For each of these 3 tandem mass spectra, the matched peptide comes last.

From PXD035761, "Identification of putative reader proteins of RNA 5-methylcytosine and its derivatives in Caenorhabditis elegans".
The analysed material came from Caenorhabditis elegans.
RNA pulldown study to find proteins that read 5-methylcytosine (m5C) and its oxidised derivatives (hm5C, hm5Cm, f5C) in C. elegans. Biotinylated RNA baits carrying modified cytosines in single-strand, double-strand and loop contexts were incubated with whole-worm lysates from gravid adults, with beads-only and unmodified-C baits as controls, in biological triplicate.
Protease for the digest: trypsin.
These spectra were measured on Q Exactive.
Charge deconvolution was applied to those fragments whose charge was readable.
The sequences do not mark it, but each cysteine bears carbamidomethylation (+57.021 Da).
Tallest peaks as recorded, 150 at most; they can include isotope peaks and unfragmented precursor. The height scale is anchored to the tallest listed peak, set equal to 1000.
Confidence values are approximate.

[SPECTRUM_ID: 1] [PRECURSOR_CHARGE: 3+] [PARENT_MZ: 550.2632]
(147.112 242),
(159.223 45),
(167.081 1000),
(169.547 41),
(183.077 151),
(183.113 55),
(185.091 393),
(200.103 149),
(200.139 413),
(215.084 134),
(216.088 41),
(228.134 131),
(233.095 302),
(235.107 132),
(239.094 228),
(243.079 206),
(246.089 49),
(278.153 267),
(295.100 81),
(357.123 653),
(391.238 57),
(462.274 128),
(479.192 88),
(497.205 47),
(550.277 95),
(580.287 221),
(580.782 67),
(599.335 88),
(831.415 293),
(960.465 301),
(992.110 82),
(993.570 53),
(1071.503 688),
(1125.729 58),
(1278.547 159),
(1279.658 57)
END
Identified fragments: {"147.112": "y1 +K", "278.153": "y2 +M", "391.238": "y3 +L", "462.274": "y4 +A", "599.335": "y5 +H", "831.415": "y7 +TM", "960.465": "y8 +E", "580.287": "y10^2+ +AQ", "1071.503": "y9-NH3", "243.079": "b2-H2O", "357.123": "b3-H2O", "233.095": "a2", "200.103": "internal-AQ", "200.139": "internal-NL-CO", "228.134": "internal-NL", "246.089": "internal-MN"}
Proposed peptide: EMNLAQETMHALMK via the M+2 peak, 99%
Explained intensity: 58%
Backbone bonds with an ion: 8 of 13

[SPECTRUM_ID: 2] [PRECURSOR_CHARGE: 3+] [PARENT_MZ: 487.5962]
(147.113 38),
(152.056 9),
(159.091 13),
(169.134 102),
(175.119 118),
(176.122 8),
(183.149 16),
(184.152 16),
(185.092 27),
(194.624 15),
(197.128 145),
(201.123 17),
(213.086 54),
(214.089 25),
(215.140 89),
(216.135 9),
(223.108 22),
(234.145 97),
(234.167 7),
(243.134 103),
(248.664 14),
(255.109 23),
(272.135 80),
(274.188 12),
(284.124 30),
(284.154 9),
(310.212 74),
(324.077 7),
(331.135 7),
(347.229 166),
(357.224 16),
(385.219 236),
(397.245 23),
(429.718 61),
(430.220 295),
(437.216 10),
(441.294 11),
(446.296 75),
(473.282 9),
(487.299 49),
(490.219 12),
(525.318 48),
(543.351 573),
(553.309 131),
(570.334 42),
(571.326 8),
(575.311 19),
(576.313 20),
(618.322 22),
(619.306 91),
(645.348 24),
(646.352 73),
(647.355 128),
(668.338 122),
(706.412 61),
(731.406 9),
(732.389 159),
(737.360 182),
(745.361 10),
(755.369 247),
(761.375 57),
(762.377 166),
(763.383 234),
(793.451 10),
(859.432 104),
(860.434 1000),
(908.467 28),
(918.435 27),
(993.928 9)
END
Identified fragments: {"147.113": "y1 +K", "234.145": "y2 +S", "347.229": "y3 +L", "446.296": "y4 +V", "543.351": "y5 +P", "706.412": "y6 +Y", "793.451": "y7 +S", "908.467": "y8 +N(+0.98)", "272.135": "b2 +DR", "385.219": "b3 +L", "553.309": "b5 +PA", "668.338": "b6 +N(+0.98)", "755.369": "b7 +S", "918.435": "b8 +Y", "216.135": "y2-H2O", "215.140": "y4-NH3^2+", "255.109": "b2-NH3", "737.360": "b7-H2O", "357.224": "a3", "525.318": "a5", "284.124": "internal-PAN(+0.98)", "310.212": "internal-PVL", "397.245": "internal-PVLS"}
Proposed peptide: DRLPAN(+0.98)SYPVLSK, 99%
Precursor mass error: -0.2 ppm
Explained intensity: 41%
Backbone bonds with an ion: 10 of 12

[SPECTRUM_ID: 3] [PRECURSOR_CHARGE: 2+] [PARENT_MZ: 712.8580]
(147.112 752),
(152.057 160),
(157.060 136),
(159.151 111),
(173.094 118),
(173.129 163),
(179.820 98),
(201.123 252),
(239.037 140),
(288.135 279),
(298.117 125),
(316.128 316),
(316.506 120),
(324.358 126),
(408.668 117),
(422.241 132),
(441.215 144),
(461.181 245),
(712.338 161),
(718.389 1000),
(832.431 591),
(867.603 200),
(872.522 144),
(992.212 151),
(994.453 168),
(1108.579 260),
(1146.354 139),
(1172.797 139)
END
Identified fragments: {"147.112": "y1 +K", "422.241": "y3 +QF", "718.389": "y6 +PAQ", "832.431": "y7 +N", "1108.579": "y9 +YL", "316.128": "b2 +EW", "298.117": "b2-H2O", "461.181": "b3-H2O", "288.135": "a2"}
Proposed peptide: EWYLNPAQQFK via the M+1 peak, 99%
Explained intensity: 57%
Backbone bonds with an ion: 5 of 10